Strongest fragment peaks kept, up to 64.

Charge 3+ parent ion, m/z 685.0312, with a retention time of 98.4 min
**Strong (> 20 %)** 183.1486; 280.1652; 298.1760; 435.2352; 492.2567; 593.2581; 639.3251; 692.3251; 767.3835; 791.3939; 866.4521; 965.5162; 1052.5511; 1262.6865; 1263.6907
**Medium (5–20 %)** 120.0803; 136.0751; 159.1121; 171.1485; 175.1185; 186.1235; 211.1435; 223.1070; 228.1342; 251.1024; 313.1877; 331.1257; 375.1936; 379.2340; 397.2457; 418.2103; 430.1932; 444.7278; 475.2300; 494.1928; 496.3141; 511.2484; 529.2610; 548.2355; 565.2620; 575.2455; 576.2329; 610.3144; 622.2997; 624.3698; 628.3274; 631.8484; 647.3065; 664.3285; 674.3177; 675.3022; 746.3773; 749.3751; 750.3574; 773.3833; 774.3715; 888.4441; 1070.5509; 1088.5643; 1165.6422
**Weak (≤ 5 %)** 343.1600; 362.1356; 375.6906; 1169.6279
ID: YSENVVVPISVVQFGPYR (secure)
Molecular formula: C96H145N23O27; Precursor error: +1.8 ppm; Bond coverage: 14 of 17; Organism: Pisum sativum; Precursor neutral mass: 2052.072 Da; Order taken from the database: Y1-S2, E3-N4, P16-Y17
Fragment assignments: 120.0803 is Imm-F | 136.0751 is Imm-Y | 175.1185 is y1 | 183.1486 is internal-PI-CO | 211.1435 is internal-PI | 223.1070 is a2 | 228.1342 is internal-VQ | 251.1024 is b2 | 280.1652 is internal-PIS-H2O | 298.1760 is internal-PIS | 313.1877 is internal-NVV | 331.1257 is internal-SEN | 343.1600 is internal-ENV | 362.1356 is b3-H2O | 397.2457 is internal-VPIS | 418.2103 is y3-NH3 | 430.1932 is internal-SENV | 435.2352 is y3 | 475.2300 is y4-NH3 | 492.2567 is y4 | 494.1928 is b4 | 496.3141 is internal-PISVV | 565.2620 is a5 | 575.2455 is b5-H2O | 576.2329 is b5-NH3 | 593.2581 is b5 | 622.2997 is y5-NH3 | 624.3698 is internal-PISVVQ | 631.8484 is y11^2 | 639.3251 is y5 | 664.3285 is a6 | 674.3177 is b6-H2O | 675.3022 is b6-NH3 | 692.3251 is b6 | 750.3574 is y6-NH3 | 767.3835 is y6 | 773.3833 is b7-H2O | 774.3715 is b7-NH3 | 791.3939 is b7 | 866.4521 is y7 | 888.4441 is b8 | 965.5162 is y8 | 1052.5511 is y9 | 1070.5509 is b10-H2O | 1088.5643 is b10 | 1165.6422 is y10 | 1169.6279 is b11-H2O | 1262.6865 is y11 | 1263.6907 is y11 iso1

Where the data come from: The sample is from Lathyrus oleraceus. Recorded for this sample: material: chloroplast membrane fraction; extract: sucrose gradient membrane fraction, in-gel tryptic digest. Proteins were subjected to digestion with trypsin. Run on Orbitrap Eclipse.